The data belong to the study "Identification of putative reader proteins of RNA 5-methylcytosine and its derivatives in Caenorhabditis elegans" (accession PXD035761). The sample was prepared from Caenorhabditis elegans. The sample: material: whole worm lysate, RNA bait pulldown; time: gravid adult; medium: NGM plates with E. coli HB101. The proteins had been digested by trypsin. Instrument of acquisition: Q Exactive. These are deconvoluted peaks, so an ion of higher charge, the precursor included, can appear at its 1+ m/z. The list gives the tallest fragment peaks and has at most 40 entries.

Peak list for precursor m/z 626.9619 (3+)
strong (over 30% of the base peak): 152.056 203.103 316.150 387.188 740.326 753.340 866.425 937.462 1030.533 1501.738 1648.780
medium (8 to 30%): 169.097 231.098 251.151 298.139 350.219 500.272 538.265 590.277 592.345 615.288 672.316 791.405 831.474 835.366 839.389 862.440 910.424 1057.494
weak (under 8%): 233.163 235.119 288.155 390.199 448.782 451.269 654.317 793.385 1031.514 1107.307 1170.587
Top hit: TEM[Oxidation]PPHLFAVSDEAYR
How sure: confident
Modified residues: oxidation on M3
Elemental formula: C83H123N21O27S
Calculated mass: 1877.8618 Da
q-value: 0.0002
Annotation: y4 = 538.27, y6 = 740.33, y7 = 839.39, y8 = 910.42, y9 = 1057.49, y10 = 1170.59, y11²⁺ = 654.32, y13 = 1501.74, y14 = 1648.78, b2 = 231.10, a2 = 203.10